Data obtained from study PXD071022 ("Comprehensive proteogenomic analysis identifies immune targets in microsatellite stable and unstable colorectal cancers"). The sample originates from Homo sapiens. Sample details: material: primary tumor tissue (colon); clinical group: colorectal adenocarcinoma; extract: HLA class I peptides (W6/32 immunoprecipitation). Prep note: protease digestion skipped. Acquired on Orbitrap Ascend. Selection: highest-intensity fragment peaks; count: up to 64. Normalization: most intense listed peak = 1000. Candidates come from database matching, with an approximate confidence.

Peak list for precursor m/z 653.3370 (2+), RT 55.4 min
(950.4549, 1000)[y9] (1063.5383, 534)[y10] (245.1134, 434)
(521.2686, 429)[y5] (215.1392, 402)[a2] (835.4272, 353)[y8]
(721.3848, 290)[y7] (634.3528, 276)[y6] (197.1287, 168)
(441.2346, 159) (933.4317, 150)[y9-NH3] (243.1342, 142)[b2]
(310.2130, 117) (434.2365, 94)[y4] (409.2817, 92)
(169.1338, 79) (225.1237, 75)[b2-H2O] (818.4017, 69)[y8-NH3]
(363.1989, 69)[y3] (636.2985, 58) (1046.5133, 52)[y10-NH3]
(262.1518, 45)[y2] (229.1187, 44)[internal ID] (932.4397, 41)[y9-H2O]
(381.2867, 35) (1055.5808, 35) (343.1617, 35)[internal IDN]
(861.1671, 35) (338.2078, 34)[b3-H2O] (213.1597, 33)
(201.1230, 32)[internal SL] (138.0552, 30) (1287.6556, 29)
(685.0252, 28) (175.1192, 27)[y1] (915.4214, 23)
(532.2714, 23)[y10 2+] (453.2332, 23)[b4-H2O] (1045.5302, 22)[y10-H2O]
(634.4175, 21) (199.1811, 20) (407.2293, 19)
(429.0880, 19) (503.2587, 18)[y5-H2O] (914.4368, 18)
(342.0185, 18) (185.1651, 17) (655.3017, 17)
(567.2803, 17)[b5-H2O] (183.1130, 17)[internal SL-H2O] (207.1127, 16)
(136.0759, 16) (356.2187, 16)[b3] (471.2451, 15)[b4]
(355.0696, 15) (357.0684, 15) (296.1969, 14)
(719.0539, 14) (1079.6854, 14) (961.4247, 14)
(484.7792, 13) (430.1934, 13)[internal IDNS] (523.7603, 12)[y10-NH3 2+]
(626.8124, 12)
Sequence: ELIDNSLSATSR (0.99)
Formula: C53H92N16O22; Calculated mass: 1304.6572 Da; Matched intensity: 73%; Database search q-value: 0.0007; Source protein: Structural maintenance of chromosomes flexible hinge domain-containing protein 1 (SMCHD1, A6NHR9); Precursor neutral mass: 1304.659 Da